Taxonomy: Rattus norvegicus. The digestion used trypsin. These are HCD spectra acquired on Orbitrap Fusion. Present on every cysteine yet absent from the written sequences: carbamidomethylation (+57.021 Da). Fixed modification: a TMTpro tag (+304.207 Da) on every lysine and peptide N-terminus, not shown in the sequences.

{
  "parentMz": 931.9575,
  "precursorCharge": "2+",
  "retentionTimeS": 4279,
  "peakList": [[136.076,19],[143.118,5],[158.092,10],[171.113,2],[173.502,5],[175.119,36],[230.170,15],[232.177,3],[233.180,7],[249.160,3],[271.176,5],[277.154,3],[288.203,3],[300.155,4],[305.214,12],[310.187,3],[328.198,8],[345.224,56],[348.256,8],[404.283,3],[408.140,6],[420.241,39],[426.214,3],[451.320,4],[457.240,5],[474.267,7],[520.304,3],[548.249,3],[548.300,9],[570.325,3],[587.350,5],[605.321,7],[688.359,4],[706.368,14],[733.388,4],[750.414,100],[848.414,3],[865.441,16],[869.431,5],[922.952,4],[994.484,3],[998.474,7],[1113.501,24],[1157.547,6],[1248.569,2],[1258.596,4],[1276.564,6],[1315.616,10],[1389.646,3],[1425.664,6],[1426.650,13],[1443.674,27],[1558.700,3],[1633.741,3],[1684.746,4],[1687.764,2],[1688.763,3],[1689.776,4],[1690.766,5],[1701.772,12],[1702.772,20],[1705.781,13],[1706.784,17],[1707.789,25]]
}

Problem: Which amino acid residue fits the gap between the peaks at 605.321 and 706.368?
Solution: For a gap of 101.047, the match is threonine (T), with residue mass 101.048.

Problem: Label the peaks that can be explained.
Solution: {"y1 +R": 175.119, "y2 +L": 288.203, "y3 +G": 345.224, "y4 +E": 474.267, "y5 +L": 587.350, "y6 +Y": 750.414, "y7 +D": 865.441, "y8 +E": 994.484, "y9 +Y": 1157.547, "y10 +T": 1258.596, "y11 +G": 1315.616, "y12 +Q": 1443.674, "b1 +D": 420.241, "b2 +Q": 548.300, "b3 +G": 605.321, "b4 +T": 706.368, "b5 +Y": 869.431, "b6 +E": 998.474, "b7 +D": 1113.501, "b8 +Y": 1276.564, "b9 +L": 1389.646, "y1-NH3": 158.092, "y2-NH3": 271.176, "y3-NH3": 328.198, "y4-NH3": 457.240, "y5-NH3": 570.325, "y6-NH3": 733.388, "y7-NH3": 848.414, "y12-H2O": 1425.664, "y12-NH3": 1426.650, "b4-H2O": 688.359, "a2": 520.304, "a8": 1248.569, "prec-H2O²⁺": 922.952, "internal GL-CO": 143.118, "internal GL": 171.113, "internal YL-CO": 249.160, "internal YL": 277.154, "internal LEG": 300.155, "internal YED": 408.140, "immonium Y": 136.076, "intact tag": 305.214}

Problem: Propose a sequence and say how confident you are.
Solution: DQGTYEDYLEGLR [0.99]